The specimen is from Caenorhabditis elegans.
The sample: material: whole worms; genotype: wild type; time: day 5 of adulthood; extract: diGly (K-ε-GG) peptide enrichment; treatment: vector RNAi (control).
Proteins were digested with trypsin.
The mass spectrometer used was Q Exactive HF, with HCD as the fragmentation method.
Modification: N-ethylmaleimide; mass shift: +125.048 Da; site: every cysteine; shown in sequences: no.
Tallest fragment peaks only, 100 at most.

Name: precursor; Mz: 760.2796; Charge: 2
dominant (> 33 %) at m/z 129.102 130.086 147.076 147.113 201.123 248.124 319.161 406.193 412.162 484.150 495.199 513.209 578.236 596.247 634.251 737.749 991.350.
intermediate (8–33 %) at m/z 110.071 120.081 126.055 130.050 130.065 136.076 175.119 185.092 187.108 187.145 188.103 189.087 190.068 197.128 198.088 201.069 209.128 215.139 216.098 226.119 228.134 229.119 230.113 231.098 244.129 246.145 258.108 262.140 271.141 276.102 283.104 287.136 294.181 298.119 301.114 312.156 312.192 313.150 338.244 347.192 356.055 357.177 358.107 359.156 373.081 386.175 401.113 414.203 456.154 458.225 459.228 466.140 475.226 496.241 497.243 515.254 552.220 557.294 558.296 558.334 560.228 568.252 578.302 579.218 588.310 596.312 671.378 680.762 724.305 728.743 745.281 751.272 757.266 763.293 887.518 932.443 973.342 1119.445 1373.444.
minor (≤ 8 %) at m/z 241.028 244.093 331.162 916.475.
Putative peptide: CGDKCECSGDK
Confidence: 0.99
Modified residues: only the fixed ones | Backbone bonds with an ion: 8 of 10 | Source protein: Metallothionein-1 (mtl-1, P17511) | Position in protein: 14-24 | Taxon: Caenorhabditis elegans | Residues the ladder does not order: C1-D3
What each peak is: 129.10 = y1-H2O, 130.09 = y1-NH3, 147.11 = y1, 201.07 = a1, 244.13 = y2-H2O, 262.14 = y2, 319.16 = y3, 401.11 = b3, 406.19 = y4, 560.23 = y8 2+, 634.25 = y5, 745.28 = y6-H2O, 751.27 = parent-H2O 2+, 757.27 = b5, 763.29 = y6, 973.34 = y7-H2O, 991.35 = y7, 1119.45 = y8, 1373.44 = b10